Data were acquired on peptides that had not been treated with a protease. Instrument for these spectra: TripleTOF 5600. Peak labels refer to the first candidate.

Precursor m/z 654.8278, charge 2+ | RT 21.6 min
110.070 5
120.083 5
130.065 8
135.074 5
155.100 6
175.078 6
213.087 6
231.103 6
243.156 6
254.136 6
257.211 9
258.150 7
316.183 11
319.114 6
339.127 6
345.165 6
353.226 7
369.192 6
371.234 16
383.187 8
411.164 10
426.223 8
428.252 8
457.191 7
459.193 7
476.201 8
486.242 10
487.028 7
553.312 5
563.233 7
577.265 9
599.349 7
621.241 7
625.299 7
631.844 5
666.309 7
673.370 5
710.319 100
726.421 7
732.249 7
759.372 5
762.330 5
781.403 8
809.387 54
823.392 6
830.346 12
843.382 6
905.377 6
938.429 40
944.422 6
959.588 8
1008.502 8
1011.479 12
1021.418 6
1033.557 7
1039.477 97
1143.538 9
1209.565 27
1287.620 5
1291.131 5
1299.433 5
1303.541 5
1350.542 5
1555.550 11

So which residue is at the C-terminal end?
It is aspartate (D).

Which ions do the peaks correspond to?
  120.083 immonium F
  213.087 internal TE-H2O
  231.103 internal TE
  353.226 b4-H2O
  371.234 b4
  459.193 y4-NH3
  476.201 y4
  563.233 y5
  599.349 b6
  710.319 y6
  809.387 y7
  938.429 y8
  1039.477 y9
  1209.565 y11

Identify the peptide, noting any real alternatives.
VGITEVFSDRAD
Confidence: 0.99